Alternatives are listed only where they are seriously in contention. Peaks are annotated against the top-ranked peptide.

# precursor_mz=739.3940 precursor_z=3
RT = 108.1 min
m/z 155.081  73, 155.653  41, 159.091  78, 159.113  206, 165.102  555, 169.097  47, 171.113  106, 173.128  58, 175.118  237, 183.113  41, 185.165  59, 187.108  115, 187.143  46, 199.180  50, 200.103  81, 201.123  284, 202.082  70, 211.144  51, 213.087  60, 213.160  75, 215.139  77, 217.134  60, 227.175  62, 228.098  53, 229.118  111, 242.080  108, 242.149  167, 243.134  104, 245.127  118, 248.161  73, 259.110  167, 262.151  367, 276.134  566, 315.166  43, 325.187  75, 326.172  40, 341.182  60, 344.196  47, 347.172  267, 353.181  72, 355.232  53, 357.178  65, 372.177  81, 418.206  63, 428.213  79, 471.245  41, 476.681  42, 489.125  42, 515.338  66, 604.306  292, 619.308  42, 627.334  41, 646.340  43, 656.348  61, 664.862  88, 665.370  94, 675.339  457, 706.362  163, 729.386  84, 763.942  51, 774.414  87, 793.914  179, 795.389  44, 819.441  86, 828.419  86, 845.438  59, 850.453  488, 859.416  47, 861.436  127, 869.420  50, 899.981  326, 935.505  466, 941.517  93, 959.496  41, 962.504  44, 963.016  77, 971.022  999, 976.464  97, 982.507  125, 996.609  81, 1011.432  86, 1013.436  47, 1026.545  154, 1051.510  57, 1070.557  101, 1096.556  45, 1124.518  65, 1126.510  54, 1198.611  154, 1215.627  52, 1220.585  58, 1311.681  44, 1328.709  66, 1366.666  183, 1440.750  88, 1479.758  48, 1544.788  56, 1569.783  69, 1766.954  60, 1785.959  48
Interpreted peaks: y1 = 175.118, y4 = 515.338, y10 = 1215.627, y11 = 1328.709, y11^2+ = 664.862, y12^2+ = 729.386, y13^2+ = 793.914, y14^2+ = 850.453, y15^2+ = 899.981, y16^2+ = 935.505, y17^2+ = 971.022, b2 = 276.134, b3 = 347.172, b4 = 418.206, y7-17 = 828.419, y8-17 = 941.517, y9-17 = 1070.557, y10-17 = 1198.611, y11-17 = 1311.681, y11-17^2+ = 656.348, y13-17 = 1569.783, y17-17^2+ = 962.504, y18-17^2+ = 1026.545, b2-17 = 259.110, b13-18 = 1440.750, AV internal = 171.113, LS-28 internal = 173.128, LS-18 internal = 183.113, VL-28 internal = 185.165, QA internal = 200.103, LS internal = 201.123, SN internal = 202.082, VL internal = 213.160, LE-28 internal = 215.139, LQ internal = 242.149, LE internal = 243.134, LSN internal = 315.166, AAVL internal = 355.232, LEE internal = 372.177, NEAL internal = 428.213, VLEE internal = 471.245, y11^2+ isotope = 665.370
Plausible peptides:
1. FQAAVLEELQELSNEALRR: 0.99
Modified residues: none; Molecular formula: C96H158N28O32; Theoretical neutral mass: 2215.1597 Da; Share of listed intensity explained: 54%; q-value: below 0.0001; From protein: F-actin-capping protein subunit alpha (JEQ12_014893, A0A6P3EB64); Taxon: Ovis aries; Observed mass: 2215.160 Da

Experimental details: Species: Ovis aries. Sample conditions: strain: hair sheep. The enzyme used for digestion was trypsin. These spectra were measured on Q Exactive Plus.